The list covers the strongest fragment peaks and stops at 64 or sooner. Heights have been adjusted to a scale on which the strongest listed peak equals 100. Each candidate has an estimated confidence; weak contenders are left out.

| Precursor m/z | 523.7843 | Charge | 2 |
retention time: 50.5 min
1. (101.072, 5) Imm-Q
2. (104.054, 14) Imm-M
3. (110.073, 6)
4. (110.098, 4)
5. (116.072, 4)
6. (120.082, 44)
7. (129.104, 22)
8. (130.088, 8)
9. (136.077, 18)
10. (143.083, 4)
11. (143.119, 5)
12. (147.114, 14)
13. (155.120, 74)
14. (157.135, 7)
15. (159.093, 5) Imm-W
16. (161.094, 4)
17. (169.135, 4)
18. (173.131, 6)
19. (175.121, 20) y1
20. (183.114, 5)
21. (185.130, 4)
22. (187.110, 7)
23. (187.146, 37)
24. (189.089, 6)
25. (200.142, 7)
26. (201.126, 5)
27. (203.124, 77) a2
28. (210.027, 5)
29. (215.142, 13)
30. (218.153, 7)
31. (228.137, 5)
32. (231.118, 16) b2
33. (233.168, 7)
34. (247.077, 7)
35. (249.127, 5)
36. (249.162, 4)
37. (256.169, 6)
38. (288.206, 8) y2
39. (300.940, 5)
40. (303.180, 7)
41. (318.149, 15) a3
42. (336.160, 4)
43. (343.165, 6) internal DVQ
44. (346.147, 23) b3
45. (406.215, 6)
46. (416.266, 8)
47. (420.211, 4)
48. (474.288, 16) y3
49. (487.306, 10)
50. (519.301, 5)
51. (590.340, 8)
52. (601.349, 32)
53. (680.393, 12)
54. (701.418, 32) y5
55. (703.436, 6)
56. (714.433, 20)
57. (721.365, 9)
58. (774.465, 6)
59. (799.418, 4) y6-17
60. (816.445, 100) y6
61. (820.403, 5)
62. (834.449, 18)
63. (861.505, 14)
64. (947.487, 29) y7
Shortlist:
1. VMDVQWIR	near certain
PTMs: none; Intensity explained: 41%; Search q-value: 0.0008; Observed mass: 1045.554 Da; Order taken from the database: V4-Q5

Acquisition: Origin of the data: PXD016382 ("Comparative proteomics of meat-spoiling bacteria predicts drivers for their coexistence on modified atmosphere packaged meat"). Sample details: material: bacterial cells; medium: meat simulation medium; time: exponential growth phase. The protease here was trypsin. Instrument = Q Exactive HF-X; fragmentation = HCD.